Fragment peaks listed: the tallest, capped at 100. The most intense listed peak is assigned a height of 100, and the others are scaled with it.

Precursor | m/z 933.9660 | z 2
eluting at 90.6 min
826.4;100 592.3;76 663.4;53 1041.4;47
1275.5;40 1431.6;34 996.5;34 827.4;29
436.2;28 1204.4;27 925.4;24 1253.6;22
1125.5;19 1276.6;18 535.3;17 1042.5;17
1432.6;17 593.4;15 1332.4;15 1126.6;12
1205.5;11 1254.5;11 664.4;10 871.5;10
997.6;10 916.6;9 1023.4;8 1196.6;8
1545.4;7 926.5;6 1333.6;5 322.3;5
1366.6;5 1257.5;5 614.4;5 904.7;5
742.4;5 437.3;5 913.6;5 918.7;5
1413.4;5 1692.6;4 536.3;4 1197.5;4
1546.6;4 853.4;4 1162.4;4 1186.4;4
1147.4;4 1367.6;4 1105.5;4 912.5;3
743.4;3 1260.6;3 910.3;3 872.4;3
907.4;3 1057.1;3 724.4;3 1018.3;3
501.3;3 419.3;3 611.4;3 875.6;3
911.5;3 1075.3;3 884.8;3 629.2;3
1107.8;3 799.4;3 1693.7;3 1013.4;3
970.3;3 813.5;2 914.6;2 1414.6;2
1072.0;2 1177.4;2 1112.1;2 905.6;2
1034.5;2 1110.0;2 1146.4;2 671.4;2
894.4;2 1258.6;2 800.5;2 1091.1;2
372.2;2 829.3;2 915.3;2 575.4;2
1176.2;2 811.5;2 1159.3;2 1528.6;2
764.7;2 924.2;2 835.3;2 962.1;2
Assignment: IEEELGAEAVYAGVNFR
Probability: 99%
Modified residues: none; Molecular formula: C83H127N21O28; Theoretical neutral mass: 1865.9159 Da; Cleavages seen: 13 of 16; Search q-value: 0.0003; From protein: phosphopyruvate hydratase (KIW84_031434, A0A9D4XT24); Residues: 422-438; Protein's organism: Pisum sativum
Explained peaks: {"826.4": "y7", "592.3": "y5", "663.4": "y6", "1041.4": "b10", "1275.5": "b12", "1431.6": "b14", "996.5": "y9", "827.4": "y7 iso1", "436.2": "y3", "1204.4": "b11", "925.4": "y8", "1253.6": "y12", "1125.5": "y10", "1276.6": "b12 iso1", "535.3": "y4", "1042.5": "b10 iso1", "1432.6": "b14 iso1", "593.4": "y5 iso1", "1332.4": "b13", "1126.6": "y10 iso1", "1205.5": "b11 iso1", "1254.5": "y12 iso1", "664.4": "y6 iso1", "871.5": "b8", "997.6": "y9 iso1", "1023.4": "b10-18", "1196.6": "y11", "926.5": "y8 iso1", "1333.6": "b13 iso1", "1366.6": "y13", "1257.5": "b12-18", "614.4": "b5", "742.4": "b7", "437.3": "y3 iso1", "1692.6": "b16", "536.3": "y4 iso1", "1197.5": "y11 iso1", "853.4": "b8-18", "1367.6": "y13 iso1", "872.4": "b8 iso1", "907.4": "y8-18", "724.4": "b7-18", "501.3": "b4", "1693.7": "b16 iso1", "671.4": "b6", "1258.6": "b12-18 iso1", "372.2": "b3"}

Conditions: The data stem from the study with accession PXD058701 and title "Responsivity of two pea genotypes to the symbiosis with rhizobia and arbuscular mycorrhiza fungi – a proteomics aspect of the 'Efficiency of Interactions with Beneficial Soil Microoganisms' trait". Organism(s): Lathyrus oleraceus. Recorded for this sample: strain: k-3358 (low responsive); material: root; treatment: non-inoculated control; time: 4 weeks growth; medium: non-sterile soil. The sample was digested using trypsin. The spectra come from LTQ Orbitrap, and fragmentation was by CID. Low-resolution MS/MS; allow 0.5 m/z on fragment masses.